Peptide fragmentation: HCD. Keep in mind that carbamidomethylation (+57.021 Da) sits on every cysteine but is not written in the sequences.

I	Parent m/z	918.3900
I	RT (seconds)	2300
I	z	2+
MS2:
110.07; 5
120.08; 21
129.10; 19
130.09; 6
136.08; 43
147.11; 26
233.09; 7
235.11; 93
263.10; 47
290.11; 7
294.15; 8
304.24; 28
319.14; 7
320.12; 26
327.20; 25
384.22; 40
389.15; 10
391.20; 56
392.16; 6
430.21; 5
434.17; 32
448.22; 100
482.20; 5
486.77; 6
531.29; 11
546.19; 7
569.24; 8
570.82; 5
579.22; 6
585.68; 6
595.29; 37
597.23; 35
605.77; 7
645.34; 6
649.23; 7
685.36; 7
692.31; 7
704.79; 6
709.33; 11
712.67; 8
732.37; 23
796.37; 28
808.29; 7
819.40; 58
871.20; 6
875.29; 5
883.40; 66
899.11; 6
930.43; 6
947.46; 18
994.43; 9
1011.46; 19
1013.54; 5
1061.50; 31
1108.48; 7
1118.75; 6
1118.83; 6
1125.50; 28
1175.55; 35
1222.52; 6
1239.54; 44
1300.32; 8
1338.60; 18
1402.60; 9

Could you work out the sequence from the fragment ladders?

The precursor m/z of 918.3900 at charge 2+ translates to a neutral mass of 1834.765 Da.

y series, read from the C-terminus, beginning at water plus a proton (19.018):
y1 147.11: +128.09 = K
y2 294.15: +147.04 = M(+15.99)
y3 391.20: +97.05 = P
y4 448.22: +57.02 = G
y5 595.29: +147.07 = F
y6 709.33: +114.04 = N
y7 796.37: +87.04 = S
y8 883.40: +87.03 = S
y9 1011.46: +128.06 = Q
y10 1125.50: +114.04 = N
y11 1239.54: +114.04 = N
y12 1402.60: +163.06 = Y
Interval from the last y ion to the full peptide (MH+): 433.17 = a stretch of undetermined residues

Series: b; read from: N-terminus; start: a proton (1.007):
b2 263.10: +262.09 = tentatively D + F, or M + M, order unknown
b3 320.12: +57.02 = G
b4 434.17: +114.05 = N
b5 597.23: +163.06 = Y

Partial sequence: {262.09}GNYNNQSSNFGPM(ox)K.

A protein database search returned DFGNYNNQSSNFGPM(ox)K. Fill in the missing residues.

Gap 262.09 -> DF (262.095)
The whole peptide comes to 1834.758 Da, against 1834.765 measured.

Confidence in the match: 0.99
Ions assigned: imm. F = 120.08 | y1-H2O = 129.10 | y1-NH3 = 130.09 | imm. Y = 136.08 | y1 = 147.11 | a2 = 235.11 | b2 = 263.10 | y2 = 294.15 | int FGN = 319.14 | b3 = 320.12 | y3-CH4SO = 327.20 | y4-CH4SO = 384.22 | y3 = 391.20 | int NYN = 392.16 | y4-H2O = 430.21 | b4 = 434.17 | y4 = 448.22 | int FGNY = 482.20 | y5-CH4SO = 531.29 | a5 = 569.24 | b5-H2O = 579.22 | y5 = 595.29 | b5 = 597.23 | y6-CH4SO = 645.34 | y6-NH3 = 692.31 | y6 = 709.33 | y7-CH4SO = 732.37 | y7 = 796.37 | b7-NH3 = 808.29 | y8-CH4SO = 819.40 | y8 = 883.40 | y9-CH4SO = 947.46 | y9-NH3 = 994.43 | y9 = 1011.46 | y10-CH4SO = 1061.50 | y10-NH3 = 1108.48 | y10 = 1125.50 | y11-CH4SO = 1175.55 | y11-NH3 = 1222.52 | y11 = 1239.54 | y12-CH4SO = 1338.60 | y12 = 1402.60